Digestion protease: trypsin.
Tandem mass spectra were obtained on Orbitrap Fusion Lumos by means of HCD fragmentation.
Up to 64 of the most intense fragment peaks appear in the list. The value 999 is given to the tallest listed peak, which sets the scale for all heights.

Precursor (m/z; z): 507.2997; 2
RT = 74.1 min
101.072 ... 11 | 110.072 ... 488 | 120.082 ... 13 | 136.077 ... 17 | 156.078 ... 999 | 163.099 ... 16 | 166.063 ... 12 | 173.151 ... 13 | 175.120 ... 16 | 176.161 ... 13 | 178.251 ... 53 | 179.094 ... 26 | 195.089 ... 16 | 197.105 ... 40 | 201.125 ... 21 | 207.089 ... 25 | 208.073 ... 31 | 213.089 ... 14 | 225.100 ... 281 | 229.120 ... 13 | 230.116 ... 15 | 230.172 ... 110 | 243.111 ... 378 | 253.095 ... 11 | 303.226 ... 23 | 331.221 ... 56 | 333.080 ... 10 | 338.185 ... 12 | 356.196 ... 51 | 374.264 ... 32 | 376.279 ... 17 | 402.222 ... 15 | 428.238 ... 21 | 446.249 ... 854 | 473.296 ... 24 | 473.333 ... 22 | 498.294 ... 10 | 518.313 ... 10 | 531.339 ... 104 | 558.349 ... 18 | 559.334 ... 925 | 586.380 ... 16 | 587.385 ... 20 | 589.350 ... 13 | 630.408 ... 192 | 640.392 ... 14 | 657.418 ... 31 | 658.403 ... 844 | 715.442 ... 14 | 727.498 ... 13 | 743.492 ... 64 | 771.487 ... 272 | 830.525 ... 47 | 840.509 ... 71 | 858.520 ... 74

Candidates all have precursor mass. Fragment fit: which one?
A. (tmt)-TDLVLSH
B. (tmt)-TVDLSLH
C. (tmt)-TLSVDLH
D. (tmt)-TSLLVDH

Choice A, (tmt)-TDLVLSH. In terms of matched b and y ions, the counts are 9 for A, 5 for B, 5 for C and 5 for D.

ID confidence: 0.99
Annotated peaks: 110.072 [immonium H], 156.078 [y(1)], 201.125 [internal LS], 225.100 [y(2)-H2O], 229.120 [internal DL], 230.172 [whole tag], 243.111 [y(2)], 303.226 [a(1)], 331.221 [b(1)], 338.185 [y(3)-H2O], 356.196 [y(3)], 428.238 [b(2)-H2O], 446.249 [b(2)], 498.294 [p-H2O(2+)], 531.339 [a(3)], 559.334 [b(3)], 630.408 [a(4)], 640.392 [b(4)-H2O], 658.403 [b(4)], 743.492 [a(5)], 771.487 [b(5)], 830.525 [a(6)], 840.509 [b(6)-H2O], 858.520 [b(6)]